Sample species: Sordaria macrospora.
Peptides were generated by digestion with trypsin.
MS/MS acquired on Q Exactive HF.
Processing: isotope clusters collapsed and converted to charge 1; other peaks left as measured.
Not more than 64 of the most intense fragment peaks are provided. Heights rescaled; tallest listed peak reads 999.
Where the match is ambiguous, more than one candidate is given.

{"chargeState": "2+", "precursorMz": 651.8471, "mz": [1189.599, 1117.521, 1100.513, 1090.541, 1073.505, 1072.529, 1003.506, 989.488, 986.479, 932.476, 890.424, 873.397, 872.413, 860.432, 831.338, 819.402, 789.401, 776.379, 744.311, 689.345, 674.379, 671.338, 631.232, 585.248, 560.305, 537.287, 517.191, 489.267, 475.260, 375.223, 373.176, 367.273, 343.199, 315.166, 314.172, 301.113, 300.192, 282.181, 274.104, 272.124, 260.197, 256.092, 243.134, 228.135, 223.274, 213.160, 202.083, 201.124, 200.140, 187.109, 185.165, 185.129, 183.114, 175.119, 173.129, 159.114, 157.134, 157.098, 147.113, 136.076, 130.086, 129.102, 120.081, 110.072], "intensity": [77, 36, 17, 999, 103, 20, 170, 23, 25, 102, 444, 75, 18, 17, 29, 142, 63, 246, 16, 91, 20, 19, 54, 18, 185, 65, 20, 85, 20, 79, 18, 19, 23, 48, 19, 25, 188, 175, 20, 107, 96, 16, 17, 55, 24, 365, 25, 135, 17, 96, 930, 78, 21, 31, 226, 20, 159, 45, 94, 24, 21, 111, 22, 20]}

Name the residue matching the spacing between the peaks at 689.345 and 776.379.
They sit 87.034 apart, and that matches serine (S) (residue mass 87.032).

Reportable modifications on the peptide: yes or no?
No modifications to list.

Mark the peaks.
147.113 y1, 260.197 y2, 375.223 y3, 489.267 y4, 560.305 y5, 689.345 y6, 776.379 y7, 890.424 y8, 1003.506 y9, 1090.541 y10, 1189.599 y11, 213.160 b2, 300.192 b3, 129.102 y1-H2O, 130.086 y1-NH3, 671.338 y6-H2O, 872.413 y8-H2O, 873.397 y8-NH3, 986.479 y9-NH3, 1072.529 y10-H2O, 1073.505 y10-NH3, 282.181 b3-H2O, 185.165 a2, 159.114 internal-VS-CO, 173.129 internal-SL-CO, 183.114 internal-SL-H2O, 187.109 internal-VS, 200.140 internal-LN-CO, 201.124 internal-SL, 202.083 internal-NS, 228.135 internal-LN, 301.113 internal-AND, 315.166 internal-SLN

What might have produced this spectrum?
IVSLNSEANDLK 0.99

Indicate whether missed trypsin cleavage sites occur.
Missed cleavages: none.